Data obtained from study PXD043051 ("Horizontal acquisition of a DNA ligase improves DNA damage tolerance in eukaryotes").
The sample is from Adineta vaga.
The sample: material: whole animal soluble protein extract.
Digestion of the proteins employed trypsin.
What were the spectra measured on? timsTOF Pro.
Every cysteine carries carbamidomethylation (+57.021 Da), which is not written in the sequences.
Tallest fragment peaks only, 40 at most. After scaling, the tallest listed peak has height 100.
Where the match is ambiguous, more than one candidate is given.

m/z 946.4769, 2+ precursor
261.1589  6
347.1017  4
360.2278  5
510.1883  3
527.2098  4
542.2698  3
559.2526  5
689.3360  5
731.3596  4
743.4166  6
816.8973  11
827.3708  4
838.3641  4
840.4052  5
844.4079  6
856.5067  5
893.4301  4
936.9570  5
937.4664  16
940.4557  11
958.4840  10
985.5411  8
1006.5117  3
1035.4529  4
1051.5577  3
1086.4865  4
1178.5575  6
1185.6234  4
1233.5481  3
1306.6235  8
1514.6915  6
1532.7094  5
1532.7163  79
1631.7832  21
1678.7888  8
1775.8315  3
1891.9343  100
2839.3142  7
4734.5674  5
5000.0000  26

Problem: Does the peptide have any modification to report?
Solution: Negative.

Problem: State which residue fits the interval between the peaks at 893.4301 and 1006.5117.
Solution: The difference is 113.0816, which corresponds to leucine or isoleucine (L/I), residue mass 113.0841.

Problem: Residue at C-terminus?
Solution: R, that is, arginine.

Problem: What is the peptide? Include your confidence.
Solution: FIVPEQGDLGFFHTER
Posterior probability: 99%

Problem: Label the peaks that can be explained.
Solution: 542.27 y4; 689.34 y5; 893.43 y7; 1006.51 y8; 1178.56 y10; 1306.62 y11; 1532.72 y13; 1631.78 y14; 261.16 b2; 360.23 b3; 1514.69 y13-H2O; 937.47 p-H2O(2+); 1891.93 p; 527.21 internal-PEQGD

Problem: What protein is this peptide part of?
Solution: Carboxypeptidase (EDS130_LOCUS41902, A0A813YDE1, Adineta ricciae), residues 452 to 467.

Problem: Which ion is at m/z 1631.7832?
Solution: That peak, m/z 1631.7832, is y14: the last 14 residues (VPEQGDLGFFHTER), charge 1+.